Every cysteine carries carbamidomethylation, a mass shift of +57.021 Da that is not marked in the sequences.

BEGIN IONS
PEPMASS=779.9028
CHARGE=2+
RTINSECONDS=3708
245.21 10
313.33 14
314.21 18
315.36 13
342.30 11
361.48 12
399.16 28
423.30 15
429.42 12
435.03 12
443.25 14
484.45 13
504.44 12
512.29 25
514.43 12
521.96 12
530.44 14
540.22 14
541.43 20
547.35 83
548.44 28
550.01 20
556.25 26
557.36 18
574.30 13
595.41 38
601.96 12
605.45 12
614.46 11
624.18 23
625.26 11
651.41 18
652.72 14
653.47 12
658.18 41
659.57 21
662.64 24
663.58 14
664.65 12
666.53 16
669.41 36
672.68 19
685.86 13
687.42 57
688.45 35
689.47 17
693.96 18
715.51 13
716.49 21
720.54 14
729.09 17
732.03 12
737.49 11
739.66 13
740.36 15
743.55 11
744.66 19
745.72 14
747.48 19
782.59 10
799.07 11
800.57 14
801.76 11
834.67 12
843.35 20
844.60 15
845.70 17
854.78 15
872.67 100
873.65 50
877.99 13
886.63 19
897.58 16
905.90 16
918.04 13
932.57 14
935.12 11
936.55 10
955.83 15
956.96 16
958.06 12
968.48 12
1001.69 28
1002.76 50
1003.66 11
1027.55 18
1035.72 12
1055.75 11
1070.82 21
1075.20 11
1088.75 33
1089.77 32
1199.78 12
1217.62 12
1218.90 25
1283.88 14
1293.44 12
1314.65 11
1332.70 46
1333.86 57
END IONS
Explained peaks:
  361.48 y3
  547.35 y4
  662.64 y5
  872.67 y7
  1001.69 y8
  1088.75 y9
  1217.62 y10
  1332.70 y11
  342.30 b3
  687.42 b6
  800.57 b7
  897.58 b8
  1199.78 y10-H2O
  669.41 b6-H2O
  530.44 a5 or y4-NH3
  548.44 y4+i
  873.65 y7+i
Proposed sequence: LIDESELPDWLTK (confident)
Elemental formula: C71H111N15O24 | Monoisotopic mass: 1557.7926 Da | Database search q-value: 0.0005 | Protein: ATP-dependent helicase brm (brm, P25439) | Organism: Drosophila melanogaster | Precursor neutral mass: 1557.791 Da | Order taken from the database: L11-K13

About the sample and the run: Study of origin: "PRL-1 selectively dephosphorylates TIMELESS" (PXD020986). Sample source (organism): Drosophila melanogaster. Experimental condition: strain: S2; material: cells, immunoprecipitated gel band. Proteins were cut into peptides with trypsin. Instrument used: LTQ Orbitrap Elite. Fragmentation used: CID. Fragment m/z values are accurate only to about 0.5.